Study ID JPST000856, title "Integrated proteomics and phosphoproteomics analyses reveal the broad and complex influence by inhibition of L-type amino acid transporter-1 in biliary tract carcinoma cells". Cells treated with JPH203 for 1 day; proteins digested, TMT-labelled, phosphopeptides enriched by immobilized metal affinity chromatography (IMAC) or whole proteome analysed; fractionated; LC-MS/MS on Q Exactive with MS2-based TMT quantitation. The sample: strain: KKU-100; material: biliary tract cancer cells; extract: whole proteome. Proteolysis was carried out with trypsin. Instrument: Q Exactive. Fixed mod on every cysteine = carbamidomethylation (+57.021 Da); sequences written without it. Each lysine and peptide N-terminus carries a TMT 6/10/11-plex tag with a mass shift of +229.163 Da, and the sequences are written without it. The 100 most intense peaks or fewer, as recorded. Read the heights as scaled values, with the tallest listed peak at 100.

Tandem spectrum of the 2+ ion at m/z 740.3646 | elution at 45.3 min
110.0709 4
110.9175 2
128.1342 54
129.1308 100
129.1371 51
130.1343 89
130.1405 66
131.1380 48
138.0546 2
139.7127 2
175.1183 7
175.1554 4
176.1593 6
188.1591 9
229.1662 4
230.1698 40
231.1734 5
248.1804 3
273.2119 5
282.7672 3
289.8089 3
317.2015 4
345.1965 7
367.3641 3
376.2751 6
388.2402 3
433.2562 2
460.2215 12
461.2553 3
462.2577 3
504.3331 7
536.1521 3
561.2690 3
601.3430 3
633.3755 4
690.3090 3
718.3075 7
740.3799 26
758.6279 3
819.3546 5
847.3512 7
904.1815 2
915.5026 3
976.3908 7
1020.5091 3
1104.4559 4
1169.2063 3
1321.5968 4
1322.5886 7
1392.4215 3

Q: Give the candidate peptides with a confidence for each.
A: DDEEEEQK, 99%

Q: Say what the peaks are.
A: reporter ion = 128.1342 | reporter ion = 129.1308 | reporter ion = 129.1371 | reporter ion = 130.1343 | reporter ion = 130.1405 | reporter ion = 131.1380 | whole tag = 230.1698 | whole tag isotope = 231.1734 | a1 = 317.2015 | b1 = 345.1965 | y1 = 376.2751 | b2 = 460.2215 | y2 = 504.3331 | a3 = 561.2690 | y3 = 633.3755 | a4 = 690.3090 | b4 = 718.3075 | a5 = 819.3546 | b5 = 847.3512 | b6 = 976.3908 | y6 = 1020.5091 | b7 = 1104.4559